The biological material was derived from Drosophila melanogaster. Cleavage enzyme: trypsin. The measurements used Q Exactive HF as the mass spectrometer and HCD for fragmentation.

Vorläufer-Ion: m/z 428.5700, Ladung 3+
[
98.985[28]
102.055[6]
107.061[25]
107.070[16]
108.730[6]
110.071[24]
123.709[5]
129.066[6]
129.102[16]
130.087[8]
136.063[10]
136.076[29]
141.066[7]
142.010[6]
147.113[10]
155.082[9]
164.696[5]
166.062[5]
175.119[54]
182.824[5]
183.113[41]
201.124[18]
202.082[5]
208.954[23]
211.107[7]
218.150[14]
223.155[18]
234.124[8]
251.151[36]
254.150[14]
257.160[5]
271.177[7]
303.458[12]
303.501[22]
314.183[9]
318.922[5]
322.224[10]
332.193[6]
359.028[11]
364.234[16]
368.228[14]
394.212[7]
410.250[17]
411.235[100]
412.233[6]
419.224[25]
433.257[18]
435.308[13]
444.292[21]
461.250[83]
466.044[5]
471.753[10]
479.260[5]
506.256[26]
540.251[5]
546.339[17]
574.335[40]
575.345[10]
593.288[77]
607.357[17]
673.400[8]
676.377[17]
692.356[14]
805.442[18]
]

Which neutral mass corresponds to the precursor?
With 1.00728 as the proton mass, (m/z − 1.00728) × 3 = 1282.688 Da.

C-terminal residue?
K, that is, lysine.

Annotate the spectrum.
147.113: y1 +K
218.150: y2 +A
332.193: y3 +N
419.224: y4 +S
506.256: y5 +S
593.288: y6 +S
692.356: y7 +V
805.442: y8 +I
471.753: y9(2+) +H
479.260: b4
129.102: y1-18
130.087: y1-17
314.183: y3-18
211.107: b2-18
461.250: b4-18
574.335: b5-18
673.400: b6-18
102.055: a1
201.124: a2
364.234: int(LHI)
110.071: imm. H

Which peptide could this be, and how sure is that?
EVLHIVSSSNAK [0.99]

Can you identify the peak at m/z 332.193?
m/z 332.193 is due to y3, that is, the last 3 residues (NAK), charge 1+.

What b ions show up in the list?
b4.